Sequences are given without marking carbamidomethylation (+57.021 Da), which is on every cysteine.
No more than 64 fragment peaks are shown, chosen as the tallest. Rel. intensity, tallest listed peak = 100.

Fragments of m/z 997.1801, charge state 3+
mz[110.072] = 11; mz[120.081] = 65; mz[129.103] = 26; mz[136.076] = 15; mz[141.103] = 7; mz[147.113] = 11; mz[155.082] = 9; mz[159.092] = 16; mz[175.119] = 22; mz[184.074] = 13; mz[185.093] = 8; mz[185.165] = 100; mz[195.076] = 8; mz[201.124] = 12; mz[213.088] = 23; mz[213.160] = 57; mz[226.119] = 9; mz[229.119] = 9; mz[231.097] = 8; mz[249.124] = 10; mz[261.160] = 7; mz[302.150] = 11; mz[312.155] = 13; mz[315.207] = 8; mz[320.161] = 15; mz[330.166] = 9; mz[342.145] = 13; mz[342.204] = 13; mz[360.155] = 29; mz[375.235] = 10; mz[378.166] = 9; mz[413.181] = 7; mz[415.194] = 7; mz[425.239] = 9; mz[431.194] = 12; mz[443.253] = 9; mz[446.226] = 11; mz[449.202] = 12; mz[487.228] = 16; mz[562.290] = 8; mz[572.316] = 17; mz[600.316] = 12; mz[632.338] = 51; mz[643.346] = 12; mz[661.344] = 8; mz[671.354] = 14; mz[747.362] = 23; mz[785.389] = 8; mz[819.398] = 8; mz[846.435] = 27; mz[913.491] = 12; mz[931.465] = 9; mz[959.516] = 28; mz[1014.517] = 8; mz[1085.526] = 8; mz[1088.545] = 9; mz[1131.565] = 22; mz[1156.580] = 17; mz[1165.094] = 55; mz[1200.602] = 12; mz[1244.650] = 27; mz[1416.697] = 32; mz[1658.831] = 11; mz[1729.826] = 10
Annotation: Imm-F (120.081), internal PG (155.082), y1 (175.119), a2 (185.165), internal LS (201.124), internal ET-H2O (213.088), b2 (213.160), internal APG (226.119), internal VE (229.119), internal ET (231.097), internal TF (249.124), internal PGF (302.150), internal VET-H2O (312.155), internal TFA (320.161), internal VET (330.166), b3 (342.204), internal ETF-H2O (360.155), y3 (375.235), internal ETF (378.166), internal NKGD (415.194), b4-H2O (425.239), b4 (443.253), internal ETFA (449.202), internal PGFGQ (487.228), b5-H2O (572.316), internal PGFGQL (600.316), y5 (632.338), b6-H2O (643.346), y6 (747.362), y7 (846.435), y8 (959.516), y19(2+) (1014.517), y10 (1131.565), y22-NH3(2+) (1156.580), y22(2+) (1165.094), y23(2+) (1200.602), y11 (1244.650), y13 (1416.697), y15 (1658.831)
Best candidate: LVETFAPGFGQLANKGDLGDIVDQELSR
Estimated probability: 99%
Mods: none
Elemental formula: C132H209N35O44
Error: -0.3 ppm
Bond coverage: 16 of 27
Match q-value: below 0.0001
From protein: Cytoskeleton assembly control protein Sla2 (eat-2, Q7SDY1)
Taxon: Neurospora crassa
Precursor neutral mass: 2988.518 Da
Order not fixed by the main ion series: L1-V2, P7-F9, G10-A13, N14-K15, G16-D17, G19-D20, Q24-E25, L26-S27

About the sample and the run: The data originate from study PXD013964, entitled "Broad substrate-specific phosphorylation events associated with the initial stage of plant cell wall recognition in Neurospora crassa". Organism of origin: Neurospora crassa. Sample details: strain: FGSC 2489; genotype: wild type; medium: Vogel's salts, pre-grown on 2% sucrose; treatment: D-galacturonic acid + L-rhamnose; dose: 1 mM each; time: 2 minute. Proteolytic enzyme: trypsin. Tandem mass spectra were obtained on Q Exactive.